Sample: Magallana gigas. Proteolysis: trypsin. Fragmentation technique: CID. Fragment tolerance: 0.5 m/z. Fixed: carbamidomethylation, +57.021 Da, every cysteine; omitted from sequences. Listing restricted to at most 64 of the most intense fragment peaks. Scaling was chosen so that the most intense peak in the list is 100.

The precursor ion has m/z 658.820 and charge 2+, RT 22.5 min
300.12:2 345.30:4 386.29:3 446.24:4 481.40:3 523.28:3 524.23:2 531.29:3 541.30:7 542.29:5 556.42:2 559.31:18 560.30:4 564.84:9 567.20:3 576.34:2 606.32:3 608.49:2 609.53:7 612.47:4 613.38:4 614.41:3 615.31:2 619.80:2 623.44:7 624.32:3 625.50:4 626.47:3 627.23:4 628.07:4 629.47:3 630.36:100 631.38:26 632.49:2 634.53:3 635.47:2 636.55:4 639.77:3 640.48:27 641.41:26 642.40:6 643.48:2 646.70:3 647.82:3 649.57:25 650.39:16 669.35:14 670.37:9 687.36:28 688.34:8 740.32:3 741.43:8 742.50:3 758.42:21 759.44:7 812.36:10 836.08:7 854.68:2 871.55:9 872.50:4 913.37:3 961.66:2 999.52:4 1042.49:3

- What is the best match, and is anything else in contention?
  TSEQLQPEEQK
Estimated confidence: very strong, 99%
Other contenders: -

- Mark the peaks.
  y5 at 630.36; b6 at 687.36; y5 13C at 631.38; y6 at 758.42; b5 at 559.31; b6-H2O at 669.35; y7 at 871.55; y9(2+) at 564.84; b6 13C at 688.34; y6-NH3 at 741.43; b5-H2O at 541.30; y6 13C at 759.44; y8 at 999.52; b4 at 446.24; y5-NH3 at 613.38; y7 13C at 872.50; b5 13C at 560.30; b9 at 1042.49; b8 at 913.37; a5 at 531.29; y6-H2O at 740.32; y6-NH3 13C at 742.50; y3-H2O at 386.29; b3-H2O at 300.12

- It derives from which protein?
  Uncharacterized protein (A0A8W8JJY3), residues 299 to 309 (shared; other genes: 2).

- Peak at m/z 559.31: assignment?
  The peak at m/z 559.31 belongs to b5, i.e. the first 5 residues (TSEQL), charge 1+.